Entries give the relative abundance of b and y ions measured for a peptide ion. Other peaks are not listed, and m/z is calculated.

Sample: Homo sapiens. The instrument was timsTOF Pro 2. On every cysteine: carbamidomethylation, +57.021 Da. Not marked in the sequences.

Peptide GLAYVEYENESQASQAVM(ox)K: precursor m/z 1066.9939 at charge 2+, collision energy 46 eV
1629.706,47 [y14]
1541.675,33 [b14]
1500.663,52 [y13]
1454.643,49 [b13]
1383.606,23 [b12]
1337.600,48 [y12]
1255.548,36 [b11]
1168.516,67 [b10]
1094.515,25 [y10]
1039.473,92 [b9]
965.472,33 [y9]
925.430,42 [b8]
796.388,46 [b7]
750.381,54 [y7]
679.344,49 [y6]
633.324,71 [b6]
592.312,56 [y5]
504.282,76 [b5]
464.254,27 [y4]
405.213,35 [b4]
393.217,48 [y3]
294.148,100 [y2]
242.150,52 [b3]

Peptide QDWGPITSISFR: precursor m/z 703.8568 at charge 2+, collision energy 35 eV
1278.648,42 [y11]
1163.621,63 [y10]
977.541,92 [y9]
920.520,100 [y8]
823.467,36 [y7]
710.383,19 [y6]
609.336,58 [y5]
522.303,41 [y4]
487.194,63 [b4]
430.172,88 [b3]
409.219,38 [y3]
322.187,66 [y2]

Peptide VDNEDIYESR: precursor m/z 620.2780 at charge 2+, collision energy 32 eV
1140.480,100 [y9]
1025.453,67 [y8]
978.405,68 [b8]
911.411,86 [y7]
782.368,72 [y6]
667.341,93 [y5]
554.257,70 [y4]
391.194,78 [y3]

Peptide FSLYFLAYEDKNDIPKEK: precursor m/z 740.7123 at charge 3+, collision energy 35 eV
1215.622,64 [y10]
1086.579,38 [y9]
1037.512,65 [b17++]
1037.031,100 [y17++]
993.515,59 [y16++]
936.973,58 [y15++]
855.441,50 [y14++]
843.457,44 [y7]
781.907,48 [y13++]
771.408,49 [b6]
729.414,33 [y6]
725.365,73 [y12++]
658.324,62 [b5]
614.387,50 [y5]
511.255,56 [b4]
501.303,47 [y4]
404.250,56 [y3]
235.108,57 [b2]

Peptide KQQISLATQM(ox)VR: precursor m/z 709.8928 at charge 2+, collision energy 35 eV
1034.566,94 [y9]
921.482,100 [y8]
834.450,96 [y7]
650.329,99 [y5]
585.336,74 [b5]
549.281,82 [y4]
498.303,93 [b4]
385.219,77 [b3]

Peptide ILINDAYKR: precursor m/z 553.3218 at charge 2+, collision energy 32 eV
992.552,100 [y8]
879.468,85 [y7]
766.384,45 [y6]
652.341,75 [y5]
537.314,48 [y4]

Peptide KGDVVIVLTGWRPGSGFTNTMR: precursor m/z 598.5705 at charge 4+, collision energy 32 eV
1067.494,24 [y10]
946.994,27 [y17++]
913.420,10 [y8]
890.452,26 [y16++]
840.917,29 [y15++]
824.524,22 [b8]
811.954,43 [b16++]
784.375,56 [y14++]
769.366,41 [y6]
733.852,95 [y13++]
711.440,100 [b7]
711.417,62 [b13++]
705.341,56 [y12++]
622.298,12 [y5]
612.372,58 [b6]
612.301,27 [y11++]
521.250,30 [y4]
499.287,32 [b5]
407.207,18 [y3]
400.219,34 [b4]
301.151,37 [b3]

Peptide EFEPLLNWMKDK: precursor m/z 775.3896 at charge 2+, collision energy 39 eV
1273.661,71 [y10]
1144.618,56 [y9]
1047.566,78 [y8]
934.482,48 [y7]
821.397,70 [y6]
729.382,54 [b6]
707.354,66 [y5]
616.298,45 [b5]
521.275,67 [y4]
503.214,100 [b4]
406.161,11 [b3]
390.235,45 [y3]
277.118,52 [b2]
262.140,57 [y2]

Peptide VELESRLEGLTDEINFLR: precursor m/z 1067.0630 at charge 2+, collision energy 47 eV
1419.748,39 [y12]
1342.685,99 [b12]
1013.526,90 [b9]
956.505,27 [b8]
827.462,100 [b7]
791.441,45 [y6]